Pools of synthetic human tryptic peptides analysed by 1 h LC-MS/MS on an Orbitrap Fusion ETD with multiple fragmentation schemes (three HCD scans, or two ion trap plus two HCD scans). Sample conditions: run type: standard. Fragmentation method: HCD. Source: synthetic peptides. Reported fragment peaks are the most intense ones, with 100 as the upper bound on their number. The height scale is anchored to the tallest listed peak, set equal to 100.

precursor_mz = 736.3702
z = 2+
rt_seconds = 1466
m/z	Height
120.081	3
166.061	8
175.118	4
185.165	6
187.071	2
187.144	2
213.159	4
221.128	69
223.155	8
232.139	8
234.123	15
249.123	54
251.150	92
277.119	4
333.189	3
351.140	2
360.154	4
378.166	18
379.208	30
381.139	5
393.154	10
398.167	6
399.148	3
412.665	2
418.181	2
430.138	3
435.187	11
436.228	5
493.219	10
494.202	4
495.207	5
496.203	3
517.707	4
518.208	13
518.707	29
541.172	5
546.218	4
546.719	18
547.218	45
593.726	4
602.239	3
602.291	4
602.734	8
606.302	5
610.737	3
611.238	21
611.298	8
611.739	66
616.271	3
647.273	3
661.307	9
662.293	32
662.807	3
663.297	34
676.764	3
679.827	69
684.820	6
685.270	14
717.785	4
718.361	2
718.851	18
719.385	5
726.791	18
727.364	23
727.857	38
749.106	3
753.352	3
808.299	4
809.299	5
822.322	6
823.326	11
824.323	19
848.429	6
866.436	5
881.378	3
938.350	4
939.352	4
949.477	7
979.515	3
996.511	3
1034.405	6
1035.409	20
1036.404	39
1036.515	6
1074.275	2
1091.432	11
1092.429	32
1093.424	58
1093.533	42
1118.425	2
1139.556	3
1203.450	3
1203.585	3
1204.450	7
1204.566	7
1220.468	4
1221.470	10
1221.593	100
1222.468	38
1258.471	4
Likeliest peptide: LHQGSTELLC(+57.02)SAR, 0.99
Modified residues: carbamidomethylation on C10
Precursor error: +0.6 ppm
Matched intensity: 35%
Bonds covered: 11 of 12
Order not shown by the fragments: S11-A12
Peak labels:
- y11+, 1221.593
- b2+, 251.150
- y12++, 679.827
- y10+, 1093.533
- p-NH3++, 727.857
- b3+, 379.208
- p-H2O++, 727.364
- y4+, 493.219
- a2+, 223.155
- y11++, 611.298
- y8+, 949.477
- y11-NH3+, 1204.566
- y7+, 848.429
- y9+, 1036.515
- y6+, 719.385
- b8+, 866.436
- y5+, 606.302
- b4+, 436.228
- y11-H2O++, 602.291
- y1+, 175.118
- b9+, 979.515
- b10+, 1139.556
- y3+, 333.189
- y11-H2O+, 1203.585
- b7+, 753.352